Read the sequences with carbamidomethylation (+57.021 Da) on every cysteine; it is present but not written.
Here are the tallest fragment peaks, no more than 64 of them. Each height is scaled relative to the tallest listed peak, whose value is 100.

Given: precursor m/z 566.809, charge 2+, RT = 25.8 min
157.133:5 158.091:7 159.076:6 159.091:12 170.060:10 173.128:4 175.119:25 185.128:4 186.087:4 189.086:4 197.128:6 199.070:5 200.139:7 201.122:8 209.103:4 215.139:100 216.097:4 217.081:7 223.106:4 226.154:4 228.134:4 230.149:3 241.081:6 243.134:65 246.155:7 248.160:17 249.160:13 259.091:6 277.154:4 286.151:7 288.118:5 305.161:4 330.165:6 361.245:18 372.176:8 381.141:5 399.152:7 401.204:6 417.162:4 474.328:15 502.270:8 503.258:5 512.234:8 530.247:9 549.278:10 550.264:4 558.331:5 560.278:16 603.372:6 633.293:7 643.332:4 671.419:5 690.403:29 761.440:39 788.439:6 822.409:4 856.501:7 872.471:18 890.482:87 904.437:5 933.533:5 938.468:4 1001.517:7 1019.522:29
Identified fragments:
y2 248.160
y3 361.245
y4 474.328
y5 603.372
y6 690.403
y7 761.440
y8 890.482
y9 1019.522
b2 243.134
b3 372.176
b5 530.247
y2-H2O 230.149
y8-H2O 872.471
y9-H2O 1001.517
b5-H2O 512.234
a2 215.139
int AS 159.076
int SE-CO 189.086
int SE-H2O 199.070
int SE 217.081
int EE-H2O 241.081
int EE 259.091
int EAS 288.118
int SEL 330.165
int ASEL 401.204
int EEAS 417.162
Best hit: LEEASELLTK (confidence 99%)
Intensity explained: 67%; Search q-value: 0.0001; Precursor neutral mass: 1131.603 Da; Stretches of unproven order: T9-K10

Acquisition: Sample origin: Nicotiana benthamiana. Protease used: trypsin. Fragmentation: HCD; instrument: Q Exactive.